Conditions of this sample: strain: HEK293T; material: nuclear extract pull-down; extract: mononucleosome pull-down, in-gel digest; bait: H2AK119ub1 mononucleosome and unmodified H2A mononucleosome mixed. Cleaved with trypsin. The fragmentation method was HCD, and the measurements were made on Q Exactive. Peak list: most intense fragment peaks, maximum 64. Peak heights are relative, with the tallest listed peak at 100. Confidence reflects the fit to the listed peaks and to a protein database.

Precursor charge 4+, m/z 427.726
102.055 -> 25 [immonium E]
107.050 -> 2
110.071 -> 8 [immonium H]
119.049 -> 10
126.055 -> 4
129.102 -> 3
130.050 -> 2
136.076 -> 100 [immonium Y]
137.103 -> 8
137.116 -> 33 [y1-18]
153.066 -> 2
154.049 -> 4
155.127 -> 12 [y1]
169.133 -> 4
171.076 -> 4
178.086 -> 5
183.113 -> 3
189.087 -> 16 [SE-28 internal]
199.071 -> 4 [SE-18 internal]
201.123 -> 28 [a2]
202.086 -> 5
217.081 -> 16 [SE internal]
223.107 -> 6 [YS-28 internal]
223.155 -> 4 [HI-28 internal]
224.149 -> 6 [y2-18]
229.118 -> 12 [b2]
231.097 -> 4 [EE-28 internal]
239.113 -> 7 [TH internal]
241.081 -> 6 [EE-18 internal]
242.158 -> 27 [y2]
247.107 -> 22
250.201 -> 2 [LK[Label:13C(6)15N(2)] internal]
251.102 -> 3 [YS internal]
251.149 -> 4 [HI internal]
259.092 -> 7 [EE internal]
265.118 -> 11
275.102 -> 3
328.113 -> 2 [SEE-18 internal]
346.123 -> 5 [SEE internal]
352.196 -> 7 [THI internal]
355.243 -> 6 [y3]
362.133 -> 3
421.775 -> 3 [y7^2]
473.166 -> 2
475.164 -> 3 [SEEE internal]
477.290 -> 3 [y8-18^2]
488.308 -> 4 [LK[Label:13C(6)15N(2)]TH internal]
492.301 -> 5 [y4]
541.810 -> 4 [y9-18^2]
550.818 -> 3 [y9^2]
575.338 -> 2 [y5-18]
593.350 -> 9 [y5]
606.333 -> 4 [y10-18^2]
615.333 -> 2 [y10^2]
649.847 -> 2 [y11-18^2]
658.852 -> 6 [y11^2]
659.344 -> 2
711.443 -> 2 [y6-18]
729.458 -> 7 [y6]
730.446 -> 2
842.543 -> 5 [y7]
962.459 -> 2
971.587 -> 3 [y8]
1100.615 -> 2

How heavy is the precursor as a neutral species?
The m/z less the proton mass (1.00728), all multiplied by 4, is 1706.875 Da.

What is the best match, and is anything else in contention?
VEYSEEELK[Label:13C(6)15N(2)]THISK[Label:13C(6)15N(2)] [very strong]

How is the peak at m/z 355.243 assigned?
The peak at m/z 355.243 is assigned to y3, which represents the last 3 residues (ISK), charge 1+.

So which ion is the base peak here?
At m/z 136.076 the ion is immonium Y, which denotes the immonium ion of tyrosine.

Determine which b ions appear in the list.
b2.

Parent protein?
X-ray repair cross-complementing protein 6 (XRCC6, P12956), residues 557 to 570.